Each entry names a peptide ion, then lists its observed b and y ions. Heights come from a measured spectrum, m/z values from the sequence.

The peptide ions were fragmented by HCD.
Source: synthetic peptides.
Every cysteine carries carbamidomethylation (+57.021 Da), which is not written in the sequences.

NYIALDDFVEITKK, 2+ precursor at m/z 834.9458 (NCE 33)
BEGIN PEAKS
1391.778(25) = y12
1278.694(69) = y11
1207.657(34) = y10
1094.573(37) = y9
979.546(15) = y8
864.519(13) = y7
777.924(2) = y13++
717.451(7) = y6
696.393(5) = y12++
690.346(1) = b6
639.851(6) = y11++
618.382(15) = y5
604.332(5) = y10++
575.319(2) = b5
547.790(1) = y9++
489.340(16) = y4
462.235(21) = b4
391.198(76) = b3
376.255(20) = y3
278.114(100) = b2
275.208(8) = y2
147.113(6) = y1
END PEAKS

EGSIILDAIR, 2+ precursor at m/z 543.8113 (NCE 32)
BEGIN PEAKS
957.573(3) = y9
900.551(6) = y8
813.519(11) = y7
700.435(82) = y6
613.356(1) = b6
587.351(100) = y5
500.271(2) = b5
474.267(37) = y4
407.263(1) = y7++
387.187(7) = b4
359.240(23) = y3
350.721(1) = y6++
294.179(1) = y5++
288.203(3) = y2
274.103(15) = b3
187.071(5) = b2
175.119(9) = y1
END PEAKS

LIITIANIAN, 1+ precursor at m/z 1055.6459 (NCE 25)
BEGIN PEAKS
923.592(17) = b9
852.555(100) = b8
829.478(6) = y8
739.471(64) = b7
716.394(9) = y7
625.428(30) = b6
615.346(8) = y6
554.391(23) = b5
502.262(12) = y5
441.307(34) = b4
431.225(6) = y4
340.259(6) = b3
227.175(7) = b2
END PEAKS

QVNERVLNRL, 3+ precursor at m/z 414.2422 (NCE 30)
BEGIN PEAKS
556.830(24) = y9++
555.312(2) = b9++
515.330(17) = y4
507.296(100) = y8++
450.275(14) = y7++
402.246(21) = y3
385.753(16) = y6++
288.203(1) = y2
228.134(1) = b2
132.102(33) = y1
END PEAKS